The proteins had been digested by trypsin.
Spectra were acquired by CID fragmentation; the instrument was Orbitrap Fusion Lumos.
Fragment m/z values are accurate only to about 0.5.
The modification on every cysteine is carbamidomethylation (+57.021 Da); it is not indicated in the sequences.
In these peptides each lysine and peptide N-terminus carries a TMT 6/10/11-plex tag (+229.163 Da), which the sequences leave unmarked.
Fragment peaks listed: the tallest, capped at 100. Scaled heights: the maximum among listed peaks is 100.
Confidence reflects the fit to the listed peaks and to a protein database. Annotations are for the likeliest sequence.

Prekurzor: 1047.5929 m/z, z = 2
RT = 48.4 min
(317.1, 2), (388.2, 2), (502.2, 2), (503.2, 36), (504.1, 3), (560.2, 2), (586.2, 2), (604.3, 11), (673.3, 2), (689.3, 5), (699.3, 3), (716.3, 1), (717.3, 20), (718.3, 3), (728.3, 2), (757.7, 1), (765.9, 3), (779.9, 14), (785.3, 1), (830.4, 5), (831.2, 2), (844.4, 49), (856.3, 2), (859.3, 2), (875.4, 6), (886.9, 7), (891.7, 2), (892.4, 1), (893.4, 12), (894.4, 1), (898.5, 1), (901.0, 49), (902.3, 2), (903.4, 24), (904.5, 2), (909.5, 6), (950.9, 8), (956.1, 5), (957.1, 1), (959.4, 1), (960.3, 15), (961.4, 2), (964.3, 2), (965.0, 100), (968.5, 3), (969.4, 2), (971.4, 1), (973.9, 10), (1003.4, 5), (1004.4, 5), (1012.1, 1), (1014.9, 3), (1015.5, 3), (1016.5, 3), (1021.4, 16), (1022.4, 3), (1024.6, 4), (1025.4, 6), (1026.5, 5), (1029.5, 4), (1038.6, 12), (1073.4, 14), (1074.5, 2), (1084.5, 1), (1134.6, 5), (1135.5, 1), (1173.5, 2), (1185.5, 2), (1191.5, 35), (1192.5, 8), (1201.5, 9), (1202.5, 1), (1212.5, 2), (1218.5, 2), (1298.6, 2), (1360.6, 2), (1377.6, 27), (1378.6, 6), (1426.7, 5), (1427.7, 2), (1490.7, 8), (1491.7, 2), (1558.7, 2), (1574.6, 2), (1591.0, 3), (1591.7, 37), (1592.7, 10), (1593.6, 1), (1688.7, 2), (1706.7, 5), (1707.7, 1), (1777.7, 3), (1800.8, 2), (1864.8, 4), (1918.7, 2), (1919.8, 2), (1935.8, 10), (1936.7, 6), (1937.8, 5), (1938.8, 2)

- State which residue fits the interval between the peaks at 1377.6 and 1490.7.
  Spacing 113.1 -> leucine or isoleucine (L/I), residue mass 113.1.

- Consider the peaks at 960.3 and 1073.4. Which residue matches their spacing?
  Peak-to-peak difference 113.1; matches leucine or isoleucine (L/I), residue mass 113.1.

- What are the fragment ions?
  - y5, 893.4
- y6, 1021.4
- y7, 1134.6
- y8, 1191.5
- y9, 1377.6
- y10, 1490.7
- y11, 1591.7
- y12, 1706.7
- y13, 1777.7
- b2, 388.2
- b3, 503.2
- b4, 604.3
- b5, 717.3
- b6, 903.4
- b7, 960.3
- b8, 1073.4
- b9, 1201.5
- b10, 1558.7
- b10++, 779.9
- b11++, 844.4
- b12++, 901.0
- b13++, 965.0
- y6-H2O, 1003.4
- y6-NH3, 1004.4
- b4-H2O, 586.2
- b5-H2O, 699.3
- p-H2O++, 1038.6
- b3 isotope, 504.1
- b5 isotope, 718.3
- y5 isotope, 894.4
- b6 isotope, 904.5
- b7 isotope, 961.4
- y6 isotope, 1022.4
- b8 isotope, 1074.5
- y7 isotope, 1135.5
- y8 isotope, 1192.5
- b9 isotope, 1202.5
- y9 isotope, 1378.6
- y10 isotope, 1491.7
- y11 isotope, 1592.7
- y12 isotope, 1707.7

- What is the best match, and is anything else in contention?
  SADTLWGIQKELQF (prob. 0.99)

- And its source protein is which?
  L-lactate dehydrogenase A chain (LDHA, P00338), residues 319 to 332.

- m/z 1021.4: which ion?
  Peak at m/z 1021.4, assigned y6: the last 6 residues (QKELQF), charge 1+.

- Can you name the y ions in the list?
  y5, y6, y7, y8, y9, y10, y11, y12 and y13.

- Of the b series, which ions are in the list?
  b2, b3, b4, b5, b6, b7, b8, b9, b10, b11, b12 and b13.